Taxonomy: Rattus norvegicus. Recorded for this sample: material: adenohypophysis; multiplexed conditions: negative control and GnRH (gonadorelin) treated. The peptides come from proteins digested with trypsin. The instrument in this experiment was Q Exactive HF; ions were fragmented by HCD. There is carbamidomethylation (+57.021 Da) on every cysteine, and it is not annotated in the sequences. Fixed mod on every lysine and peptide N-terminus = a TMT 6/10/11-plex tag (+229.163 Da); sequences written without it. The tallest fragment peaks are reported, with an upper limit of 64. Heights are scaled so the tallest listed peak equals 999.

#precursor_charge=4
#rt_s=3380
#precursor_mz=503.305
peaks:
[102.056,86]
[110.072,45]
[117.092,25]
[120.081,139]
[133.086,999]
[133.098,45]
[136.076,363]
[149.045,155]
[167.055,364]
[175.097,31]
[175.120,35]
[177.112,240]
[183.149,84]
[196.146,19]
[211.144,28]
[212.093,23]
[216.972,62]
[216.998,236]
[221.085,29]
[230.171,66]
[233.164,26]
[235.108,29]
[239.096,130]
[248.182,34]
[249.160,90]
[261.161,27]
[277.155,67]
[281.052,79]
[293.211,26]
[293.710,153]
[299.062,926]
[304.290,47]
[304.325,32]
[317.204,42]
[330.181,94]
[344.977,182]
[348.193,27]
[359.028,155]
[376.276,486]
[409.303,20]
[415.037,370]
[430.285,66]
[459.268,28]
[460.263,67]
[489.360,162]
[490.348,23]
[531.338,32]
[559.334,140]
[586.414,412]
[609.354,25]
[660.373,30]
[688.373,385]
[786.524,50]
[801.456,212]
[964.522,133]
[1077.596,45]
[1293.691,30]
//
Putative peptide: SLEEIYLFSLPIK, about even or SLEEIYLFSLPLK, less likely
The I/L forms fit the peaks equally well.
Neutral mass: 2009.191 Da
Identified fragments (best match):
- 102.056: immonium E
- 120.081: immonium F
- 136.076: immonium Y
- 230.171: intact tag
- 293.710: y(3)^2
- 317.204: b(1)
- 330.181: internal LFS-18
- 348.193: internal LFS
- 376.276: y(1)
- 430.285: b(2)
- 489.360: y(2)
- 531.338: a(3)
- 559.334: b(3)
- 586.414: y(3)
- 660.373: a(4)
- 688.373: b(4)
- 786.524: y(5)
- 801.456: b(5)
- 964.522: b(6)
- 1077.596: b(7)
- 1293.691: b(9)-18